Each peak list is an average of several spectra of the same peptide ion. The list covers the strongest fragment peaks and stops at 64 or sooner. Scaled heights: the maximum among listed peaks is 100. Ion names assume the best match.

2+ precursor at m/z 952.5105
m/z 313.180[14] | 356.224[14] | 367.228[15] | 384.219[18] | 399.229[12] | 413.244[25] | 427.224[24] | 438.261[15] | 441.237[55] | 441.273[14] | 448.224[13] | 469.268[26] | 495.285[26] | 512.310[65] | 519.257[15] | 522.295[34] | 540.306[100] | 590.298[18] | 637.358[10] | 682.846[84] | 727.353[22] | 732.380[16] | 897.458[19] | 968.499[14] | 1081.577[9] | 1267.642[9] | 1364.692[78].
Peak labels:
448.224,y3
519.257,y4
590.298,y5
727.353,y6
897.458,y8
968.499,y9
1081.577,y10
1267.642,y12
1364.692,y13
682.846,y13++
732.380,y14++
313.180,b4
384.219,b5
441.237,b6
540.306,b7
637.358,b8
522.295,b7-H2O
356.224,a5
413.244,a6
512.310,a7
Putative IDs:
1) GALAAGVPGELAGLHAAWSR 0.99
Chemical formula: C85H134N26O24; Monoisotopic mass: 1903.0064 Da; Share of listed intensity explained: 83%; Bond coverage: 12 of 19; Order not shown by the fragments: G1-A4, G9-E10, G13-L14, W18-R20

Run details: Taxonomy: Zea mays. Fragmentation type: CID.